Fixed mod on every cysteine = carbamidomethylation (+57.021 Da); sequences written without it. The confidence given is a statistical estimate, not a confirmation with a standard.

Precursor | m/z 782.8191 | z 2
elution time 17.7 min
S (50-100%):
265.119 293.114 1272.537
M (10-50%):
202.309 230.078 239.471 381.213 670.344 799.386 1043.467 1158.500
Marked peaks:
381.213,y3+ +SFK
670.344,y6+ +STT
799.386,y7+ +E
1043.467,y9+ +DE
1158.500,y10+ +D
1272.537,y11+ +N
293.114,b2+ +YE
265.119,a2+
230.078,internal ND
Proposed peptide: YENDDEESTTSFK (0.99)
Modified residues: none
Calculated monoisotopic mass: 1563.6213 Da
Precursor error: +1.5 ppm
Matched intensity: 89%
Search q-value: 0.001

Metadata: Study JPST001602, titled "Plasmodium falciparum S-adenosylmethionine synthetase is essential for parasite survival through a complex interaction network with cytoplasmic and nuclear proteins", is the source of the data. Sample details: organism: Plasmodium falciparum; strain: NF54; extract: streptavidin pull-down of biotinylated proteins; method: nanoLC-MS/MS Orbitrap Exploris 480 DDA positive mode. Protein cleavage by trypsin. Peptides were fragmented with HCD.